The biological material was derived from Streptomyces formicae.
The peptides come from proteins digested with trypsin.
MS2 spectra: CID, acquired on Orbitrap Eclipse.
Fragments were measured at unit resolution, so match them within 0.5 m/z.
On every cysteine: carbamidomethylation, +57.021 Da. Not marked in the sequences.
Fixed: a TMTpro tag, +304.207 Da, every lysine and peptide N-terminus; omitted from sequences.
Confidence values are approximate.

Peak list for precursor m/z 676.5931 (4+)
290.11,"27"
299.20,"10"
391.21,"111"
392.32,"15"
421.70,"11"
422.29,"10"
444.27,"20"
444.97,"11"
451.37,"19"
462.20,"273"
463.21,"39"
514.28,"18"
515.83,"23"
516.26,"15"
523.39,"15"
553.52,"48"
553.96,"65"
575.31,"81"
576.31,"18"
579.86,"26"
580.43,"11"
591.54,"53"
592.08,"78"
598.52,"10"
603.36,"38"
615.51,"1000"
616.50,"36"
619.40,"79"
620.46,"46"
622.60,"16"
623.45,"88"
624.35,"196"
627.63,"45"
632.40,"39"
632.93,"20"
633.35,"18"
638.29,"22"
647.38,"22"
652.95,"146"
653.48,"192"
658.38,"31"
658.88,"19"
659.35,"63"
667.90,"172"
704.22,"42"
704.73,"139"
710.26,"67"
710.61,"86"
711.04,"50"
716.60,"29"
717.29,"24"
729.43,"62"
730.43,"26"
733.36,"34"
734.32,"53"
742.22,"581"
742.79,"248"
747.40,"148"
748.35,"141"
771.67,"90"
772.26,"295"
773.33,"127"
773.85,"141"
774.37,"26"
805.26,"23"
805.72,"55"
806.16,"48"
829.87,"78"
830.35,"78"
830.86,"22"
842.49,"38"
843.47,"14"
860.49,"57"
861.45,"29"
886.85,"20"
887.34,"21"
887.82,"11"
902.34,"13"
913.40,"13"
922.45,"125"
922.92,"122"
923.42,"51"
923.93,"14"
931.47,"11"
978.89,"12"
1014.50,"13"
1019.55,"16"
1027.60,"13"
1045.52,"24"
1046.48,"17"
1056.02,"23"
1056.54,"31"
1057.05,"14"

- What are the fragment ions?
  {"y2 +DR": 290.11, "y3 +T": 391.21, "y4 +A": 462.20, "y5 +I": 575.31, "y7 +AT": 747.40, "y8 +L": 860.49, "y10 +NA": 1045.52, "y11^2+ +I": 579.86, "b12^2+": 773.85, "b13^2+ +I": 829.87, "b15^2+ +NA": 922.45, "y6-18": 658.38, "y6-17": 659.35, "y7-18": 729.43, "y8-18": 842.49, "y3 isotope": 392.32, "y4 isotope": 463.21, "y5 isotope": 576.31, "y8-18 isotope": 843.47, "y8 isotope": 861.45, "y10 isotope": 1046.48}

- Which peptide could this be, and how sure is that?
  LAAHCACGDDGLINALATIATDR, 0.99

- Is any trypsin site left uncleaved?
  None present.

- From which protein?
  Putative DNA-binding protein (KY5_4161c, A0A291QBU7), residues 61 to 83.